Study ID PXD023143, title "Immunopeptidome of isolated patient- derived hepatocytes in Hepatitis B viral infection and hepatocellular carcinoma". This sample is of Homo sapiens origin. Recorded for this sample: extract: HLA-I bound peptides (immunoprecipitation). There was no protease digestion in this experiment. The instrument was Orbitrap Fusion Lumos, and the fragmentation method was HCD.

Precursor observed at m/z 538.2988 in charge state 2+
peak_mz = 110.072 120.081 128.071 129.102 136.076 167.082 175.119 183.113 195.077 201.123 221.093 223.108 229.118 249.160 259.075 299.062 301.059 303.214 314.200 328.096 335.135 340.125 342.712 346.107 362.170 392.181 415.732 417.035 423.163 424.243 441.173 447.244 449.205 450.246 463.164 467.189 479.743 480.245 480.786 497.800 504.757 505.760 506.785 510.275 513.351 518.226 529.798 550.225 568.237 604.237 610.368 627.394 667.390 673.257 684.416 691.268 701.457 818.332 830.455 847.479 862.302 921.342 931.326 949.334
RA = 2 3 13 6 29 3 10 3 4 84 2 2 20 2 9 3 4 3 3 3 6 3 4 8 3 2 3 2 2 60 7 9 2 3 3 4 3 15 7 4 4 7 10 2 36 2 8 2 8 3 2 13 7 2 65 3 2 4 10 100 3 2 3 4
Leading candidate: DIYGNPIKR
How sure: very high
PTMs: none
Error: +0.8 ppm
Backbone bonds with an ion: 7 of 8
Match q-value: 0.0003
From protein: Metalloproteinase inhibitor 2 (TIMP2, P16035)
Species: Homo sapiens
Ion assignments: {"175.12": "y(1)+", "303.21": "y(2)+", "513.35": "y(4)+", "627.39": "y(5)+", "314.20": "y(5)++", "684.42": "y(6)+", "342.71": "y(6)++", "847.48": "y(7)+", "424.24": "y(7)++", "480.79": "y(8)++", "229.12": "b(2)+", "392.18": "b(3)+", "449.21": "b(4)+", "610.37": "y(5)-NH3+", "667.39": "y(6)-NH3+", "830.46": "y(7)-NH3+", "415.73": "y(7)-NH3++", "201.12": "a(2)+", "221.09": "int(YG)", "335.14": "int(YGN)", "136.08": "immonium Y"}